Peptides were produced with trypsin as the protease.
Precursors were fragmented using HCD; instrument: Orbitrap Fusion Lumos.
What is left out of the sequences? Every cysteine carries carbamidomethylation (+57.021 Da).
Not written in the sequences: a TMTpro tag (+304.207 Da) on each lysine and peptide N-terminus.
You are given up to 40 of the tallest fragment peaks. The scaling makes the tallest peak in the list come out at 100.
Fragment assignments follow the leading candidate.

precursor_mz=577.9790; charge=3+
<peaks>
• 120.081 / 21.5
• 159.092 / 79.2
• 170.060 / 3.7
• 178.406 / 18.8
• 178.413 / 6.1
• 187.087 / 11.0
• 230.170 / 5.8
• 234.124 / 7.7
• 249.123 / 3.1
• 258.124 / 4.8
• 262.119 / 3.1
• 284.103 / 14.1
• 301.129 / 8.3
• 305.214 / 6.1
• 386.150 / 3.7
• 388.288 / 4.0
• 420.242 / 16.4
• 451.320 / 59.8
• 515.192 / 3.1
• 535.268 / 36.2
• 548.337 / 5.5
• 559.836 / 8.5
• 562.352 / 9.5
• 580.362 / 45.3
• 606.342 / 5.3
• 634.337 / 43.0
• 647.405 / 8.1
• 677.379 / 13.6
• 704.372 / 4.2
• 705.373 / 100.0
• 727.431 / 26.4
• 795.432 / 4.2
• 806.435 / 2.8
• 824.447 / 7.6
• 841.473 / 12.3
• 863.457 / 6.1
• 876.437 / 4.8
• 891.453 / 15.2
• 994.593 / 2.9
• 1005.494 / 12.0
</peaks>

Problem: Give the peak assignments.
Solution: y1 (451.32), y2 (580.36), y3 (727.43), y4 (841.47), b1 (420.24), b2 (535.27), b3 (634.34), b4 (705.37), b5 (891.45), b6 (1005.49), y2-H2O (562.35), y4-NH3 (824.45), a3 (606.34), a4 (677.38), a5 (863.46), int. NF-CO (234.12), int. AW (258.12), int. NF (262.12), int. WN (301.13), immonium F (120.08), immonium W (159.09), tag ion (305.21)

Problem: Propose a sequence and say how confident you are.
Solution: N[+0.9840]DVAWNFEK
Estimated probability: 99%

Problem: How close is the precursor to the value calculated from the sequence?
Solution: The computed m/z is 577.9781; the error is therefore +1.6 ppm.

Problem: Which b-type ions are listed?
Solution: b1, b2, b3, b4, b5 and b6.